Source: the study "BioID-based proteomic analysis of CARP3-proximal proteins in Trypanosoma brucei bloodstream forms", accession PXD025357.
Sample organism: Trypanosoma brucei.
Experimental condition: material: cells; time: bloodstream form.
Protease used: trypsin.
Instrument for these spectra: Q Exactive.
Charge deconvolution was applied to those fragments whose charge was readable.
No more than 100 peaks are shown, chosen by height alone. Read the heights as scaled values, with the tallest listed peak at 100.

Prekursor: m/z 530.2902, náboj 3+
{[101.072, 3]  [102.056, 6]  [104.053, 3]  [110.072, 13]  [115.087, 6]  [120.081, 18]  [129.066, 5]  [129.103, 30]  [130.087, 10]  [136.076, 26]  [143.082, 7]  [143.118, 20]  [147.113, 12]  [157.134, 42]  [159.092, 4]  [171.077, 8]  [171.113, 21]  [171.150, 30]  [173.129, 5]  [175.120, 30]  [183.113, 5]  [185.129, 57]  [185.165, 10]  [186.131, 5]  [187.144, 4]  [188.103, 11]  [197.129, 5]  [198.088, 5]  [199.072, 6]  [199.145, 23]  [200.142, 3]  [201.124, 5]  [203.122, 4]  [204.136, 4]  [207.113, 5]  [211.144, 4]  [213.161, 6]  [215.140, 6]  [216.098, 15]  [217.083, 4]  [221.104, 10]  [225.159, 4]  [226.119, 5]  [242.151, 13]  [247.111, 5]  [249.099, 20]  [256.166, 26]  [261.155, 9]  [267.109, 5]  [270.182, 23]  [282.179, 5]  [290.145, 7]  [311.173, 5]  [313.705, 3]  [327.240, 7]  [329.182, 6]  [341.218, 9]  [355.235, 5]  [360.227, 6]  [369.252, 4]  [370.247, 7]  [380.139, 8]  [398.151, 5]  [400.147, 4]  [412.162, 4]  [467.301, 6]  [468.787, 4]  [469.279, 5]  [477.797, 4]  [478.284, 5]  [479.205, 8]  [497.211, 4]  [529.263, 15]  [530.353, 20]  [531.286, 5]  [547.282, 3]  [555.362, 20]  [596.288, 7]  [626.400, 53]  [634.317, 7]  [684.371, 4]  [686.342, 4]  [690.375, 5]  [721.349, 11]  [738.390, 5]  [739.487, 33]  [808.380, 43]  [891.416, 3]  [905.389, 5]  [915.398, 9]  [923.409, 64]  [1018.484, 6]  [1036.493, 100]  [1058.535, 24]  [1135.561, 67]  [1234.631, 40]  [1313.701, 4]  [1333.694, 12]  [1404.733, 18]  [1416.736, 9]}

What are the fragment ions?
y1 (175.12), y2 (290.15), y4 (547.28), y5 (634.32), y6 (721.35), y7 (808.38), y8 (923.41), y9 (1036.49), y10 (1135.56), y11 (1234.63), y12 (1333.69), y13 (1404.73), y14++ (738.39), b2 (185.13), b3 (256.17), b4 (355.24), y9-H2O (1018.48), a2 (157.13), a4 (327.24), internal AA-CO (115.09), internal AA (143.08), internal AV-CO (143.12), internal AV (171.11), internal VV-CO (171.15), internal VL-CO (185.17), internal VV (199.15), internal VL (213.16), internal AAV (242.15), internal AVV (270.18), internal AAVV (341.22), internal AVVV (369.25), imm. E (102.06), b2 13C (186.13)

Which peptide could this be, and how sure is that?
  LAAVVVLDSSSKEDR (confidence 99%)

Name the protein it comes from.
ER membrane protein complex subunit 1 (Tb04.5E12.1170, Q57ZY7), residues 345 to 359.

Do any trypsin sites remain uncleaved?
1; cleavage was missed after K12.

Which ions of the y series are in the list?
y1, y2, y4, y5, y6, y7, y8, y9, y10, y11, y12, y13 and y14.

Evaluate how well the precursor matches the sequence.
That is an error of +1.2 ppm, since the calculated m/z is 530.2895.